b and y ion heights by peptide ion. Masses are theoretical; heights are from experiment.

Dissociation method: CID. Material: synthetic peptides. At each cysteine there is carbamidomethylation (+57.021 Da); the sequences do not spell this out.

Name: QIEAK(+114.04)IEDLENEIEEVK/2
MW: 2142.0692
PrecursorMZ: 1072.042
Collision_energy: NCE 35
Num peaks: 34
371.193 3 b3
375.224 7 y3
442.230 4 b4
504.266 23 y4
617.350 19 y5
684.367 7 b5
746.393 11 y6
763.870 2 b12^2
797.452 10 b6
820.412 2 b13^2
851.431 21 y13^2
860.436 44 y7
884.934 2 b14^2
886.949 14 y14^2
926.494 10 b7
949.455 4 b15^2
951.471 10 y15^2
989.479 45 y8
998.989 8 b16^2
1041.521 11 b8
1102.563 57 y9
1154.605 6 b9
1217.590 60 y10
1283.648 6 b10
1346.632 100 y11
1397.691 2 b11
1459.716 76 y12
1526.733 3 b12
1639.817 5 b13
1701.854 8 y13
1768.860 2 b14
1772.891 7 y14
1897.903 2 b15
1901.934 4 y15

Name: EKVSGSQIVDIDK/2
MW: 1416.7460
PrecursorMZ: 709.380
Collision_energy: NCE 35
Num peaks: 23
258.145 7 b2
262.140 9 y2
357.213 28 b3
375.224 26 y3
444.245 5 b4
490.251 33 y4
501.267 5 b5
580.812 5 y11^2
588.299 2 b6
589.319 21 y5
636.328 5 b12^2
644.859 16 y12^2
702.403 12 y6
829.441 7 b8
830.462 9 y7
917.494 16 y8
928.510 12 b9
974.515 37 y9
1043.537 28 b10
1061.547 100 y10
1156.621 9 b11
1160.616 63 y11
1271.648 16 b12

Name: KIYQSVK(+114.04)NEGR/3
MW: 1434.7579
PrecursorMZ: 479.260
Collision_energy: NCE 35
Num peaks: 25
175.119 3 y1
232.140 46 y2
238.117 2 y4^2
242.186 6 b2
310.674 6 b5^2
359.186 100 y5^2
360.208 9 b6^2
361.183 26 y3
405.250 8 b3
408.720 30 y6^2
452.236 46 y7^2
475.226 25 y4
516.265 20 y8^2
533.308 15 b4
538.298 8 b8^2
597.797 69 y9^2
602.820 24 b9^2
620.340 27 b5
631.330 2 b10^2
654.339 54 y10^2
717.364 69 y5
719.409 46 b6
816.432 5 y6
903.464 5 y7
961.547 1 b7

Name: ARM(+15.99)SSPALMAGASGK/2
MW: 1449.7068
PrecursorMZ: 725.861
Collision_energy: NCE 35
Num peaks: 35
228.146 5 b2
291.166 37 y3
362.203 16 y4
375.181 3 b3
415.713 2 b8^2
419.225 45 y5
451.742 3 y10^2
462.213 5 b4
481.233 13 b9^2
490.262 55 y6
495.258 2 y11^2
516.752 8 b10^2
545.263 21 b11^2
549.245 21 b5
580.781 8 b12^2
612.292 15 y13^2
621.302 56 y7
624.297 6 b13^2
646.298 8 b6
652.808 8 b14^2
690.342 13 y14^2
717.335 100 b7
734.387 11 y8
805.424 5 y9
830.419 53 b8
902.476 47 y10
961.459 47 b9
989.508 11 y11
1032.496 52 b10
1076.541 10 y12
1089.518 18 b11
1160.555 50 b12
1223.576 15 y13
1247.587 26 b13
1304.609 21 b14

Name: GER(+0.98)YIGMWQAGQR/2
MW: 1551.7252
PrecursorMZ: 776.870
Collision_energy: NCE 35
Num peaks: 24
303.178 3 y2
344.156 7 b3
360.199 12 y3
404.687 3 b7^2
431.236 28 y4
497.726 3 b8^2
507.220 8 b4
523.764 1 y9^2
559.295 27 y5
620.304 14 b5
677.325 8 b6
683.838 11 y11^2
745.374 78 y6
748.359 7 y12^2
808.366 5 b7
876.414 17 y7
933.436 100 y8
994.445 8 b8
1046.520 27 y9
1122.504 23 b9
1193.541 13 b10
1209.583 16 y10
1250.562 2 b11
1378.621 11 b12

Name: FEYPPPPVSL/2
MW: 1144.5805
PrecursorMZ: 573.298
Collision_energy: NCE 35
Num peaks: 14
219.134 16 y2
277.118 20 b2
415.255 21 y4
440.182 69 b3
512.308 25 y5
537.234 24 b4
609.361 25 y6
634.287 23 b5
706.413 100 y7
731.340 19 b6
828.393 2 b7
869.477 3 y8
927.461 36 b8
1014.493 7 b9

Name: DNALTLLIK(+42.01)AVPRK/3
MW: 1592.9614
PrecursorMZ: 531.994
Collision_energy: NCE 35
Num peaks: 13
230.077 14 b2
301.114 12 b3
370.742 2 y6^2
400.267 1 y3
414.198 6 b4
483.827 6 y8^2
499.335 2 y4
512.805 7 b9^2
515.246 5 b5
540.369 14 y9^2
590.892 100 y10^2
647.434 48 y11^2
682.953 56 y12^2

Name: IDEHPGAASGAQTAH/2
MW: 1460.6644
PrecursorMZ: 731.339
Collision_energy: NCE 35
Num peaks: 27
227.114 1 y2
328.162 2 y3
439.704 1 b9^2
456.220 1 y4
468.215 3 b10^2
484.233 8 y11^2
495.220 26 b4
552.763 10 y12^2
584.279 4 y6
592.273 2 b5
617.284 46 y13^2
649.294 1 b6
653.805 2 b14^2
671.311 9 y7
674.797 6 y14^2
720.331 3 b7
742.348 6 y8
791.368 6 b8
813.385 4 y9
870.406 8 y10
878.400 2 b9
935.422 2 b10
967.459 100 y11
1006.459 3 b11
1134.517 5 b12
1235.565 3 b13
1306.602 22 b14